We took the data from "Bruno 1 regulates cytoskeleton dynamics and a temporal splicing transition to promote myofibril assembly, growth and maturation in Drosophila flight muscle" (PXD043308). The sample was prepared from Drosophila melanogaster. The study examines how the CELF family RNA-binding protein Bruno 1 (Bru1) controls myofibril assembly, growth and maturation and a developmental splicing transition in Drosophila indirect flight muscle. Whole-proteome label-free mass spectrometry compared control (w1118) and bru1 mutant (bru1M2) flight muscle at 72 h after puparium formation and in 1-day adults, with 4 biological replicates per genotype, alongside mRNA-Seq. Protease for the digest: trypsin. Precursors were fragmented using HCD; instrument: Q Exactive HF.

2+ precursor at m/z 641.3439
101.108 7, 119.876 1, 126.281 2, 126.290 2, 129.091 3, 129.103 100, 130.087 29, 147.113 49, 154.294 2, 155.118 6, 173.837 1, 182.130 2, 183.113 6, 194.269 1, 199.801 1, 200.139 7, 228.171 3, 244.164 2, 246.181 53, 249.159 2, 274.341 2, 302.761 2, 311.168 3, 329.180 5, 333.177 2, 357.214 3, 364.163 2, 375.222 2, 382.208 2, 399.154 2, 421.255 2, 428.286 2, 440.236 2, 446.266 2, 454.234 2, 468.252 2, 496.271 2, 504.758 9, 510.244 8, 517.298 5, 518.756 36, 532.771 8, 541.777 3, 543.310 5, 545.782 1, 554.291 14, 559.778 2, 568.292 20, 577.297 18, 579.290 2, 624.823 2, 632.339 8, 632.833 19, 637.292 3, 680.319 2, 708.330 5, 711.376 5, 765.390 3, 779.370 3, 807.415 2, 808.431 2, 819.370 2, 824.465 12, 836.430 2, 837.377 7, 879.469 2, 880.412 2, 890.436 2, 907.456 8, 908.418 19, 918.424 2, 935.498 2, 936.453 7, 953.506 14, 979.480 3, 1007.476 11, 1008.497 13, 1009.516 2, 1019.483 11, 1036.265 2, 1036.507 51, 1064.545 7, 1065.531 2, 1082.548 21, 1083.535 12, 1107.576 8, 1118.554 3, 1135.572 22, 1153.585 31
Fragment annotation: 147.113 y1 +K | 246.181 y2 +V | 375.222 y3 +E | 446.266 y4 +A | 517.298 y5 +A | 711.376 y6 +H[+57.0215] | 824.465 y7 +L | 953.506 y8 +E | 1082.548 y9 +E | 541.777 y9^2 | 1153.585 y10 +A | 577.297 y10^2 | 200.139 b2 +KA | 329.180 b3 +E | 765.390 b6 +ELH[+57.0215] | 836.430 b7 +A | 907.456 b8 +A | 454.234 b8^2 | 1036.507 b9 +E | 518.756 b9^2 | 1135.572 b10 +V | 568.292 b10^2 | 129.103 y1-18 | 130.087 y1-17 | 228.171 y2-18 | 357.214 y3-18 | 935.498 y8-18 | 468.252 y8-18^2 | 1064.545 y9-18 | 1065.531 y9-17 | 532.771 y9-18^2 | 182.130 b2-18 | 183.113 b2-17 | 311.168 b3-18 | 890.436 b8-17 | 1019.483 b9-17 | 510.244 b9-17^2 | 1118.554 b10-17 | 559.778 b10-17^2 | 101.108 a1 | 808.431 a7 | 879.469 a8 | 1107.576 a10 | 632.339 p-18^2 | 632.833 p-17^2
Peptide: KAEELH[+57.0215]AAEVK (prob. 0.90)
Modifications: carbamidomethylation on H6; Formula: C55H92N16O19; Matched intensity: 78%; Cleavages seen: 10 of 10; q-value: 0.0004